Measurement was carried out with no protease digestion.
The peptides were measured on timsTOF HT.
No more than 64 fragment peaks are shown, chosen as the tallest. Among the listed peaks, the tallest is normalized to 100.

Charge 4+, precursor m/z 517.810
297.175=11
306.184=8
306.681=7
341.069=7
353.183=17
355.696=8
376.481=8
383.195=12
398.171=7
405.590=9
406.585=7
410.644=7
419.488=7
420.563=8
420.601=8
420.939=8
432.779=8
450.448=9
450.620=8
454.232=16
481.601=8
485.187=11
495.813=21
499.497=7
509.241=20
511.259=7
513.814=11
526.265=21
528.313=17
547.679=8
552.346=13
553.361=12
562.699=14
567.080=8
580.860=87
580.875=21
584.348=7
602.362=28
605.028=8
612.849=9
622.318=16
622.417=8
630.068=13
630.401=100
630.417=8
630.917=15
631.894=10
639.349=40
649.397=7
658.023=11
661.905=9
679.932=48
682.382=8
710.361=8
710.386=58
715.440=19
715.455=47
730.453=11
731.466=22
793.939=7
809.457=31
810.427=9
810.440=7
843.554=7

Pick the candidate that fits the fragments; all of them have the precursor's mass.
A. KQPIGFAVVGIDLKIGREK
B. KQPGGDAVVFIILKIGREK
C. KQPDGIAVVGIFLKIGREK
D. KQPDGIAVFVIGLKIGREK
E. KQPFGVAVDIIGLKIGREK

Answer C: KQPDGIAVVGIFLKIGREK. The counts of b and y ions that match are 3 for A, 3 for B, 15 for C, 12 for D and 3 for E.

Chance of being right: 0.99
Peak annotations: 602.36 = y5, 730.45 = y6 +K, 843.55 = y7 +L, 495.81 = y8^2+ +F, 552.35 = y9^2+ +I, 580.86 = y10^2+ +G, 630.40 = y11^2+ +V, 420.60 = y11^3+, 679.93 = y12^2+ +V, 715.46 = y13^2+ +A, 526.27 = b5, 639.35 = b6 +I, 710.39 = b7 +A, 355.70 = b7^2+, 809.46 = b8 +V, 584.35 = y5-H2O, 509.24 = b5-NH3, 622.32 = b6-NH3, 383.20 = int(PDGI), 398.17 = int(QPDG), 454.23 = int(PDGIA), 420.94 = y11^3+ M+1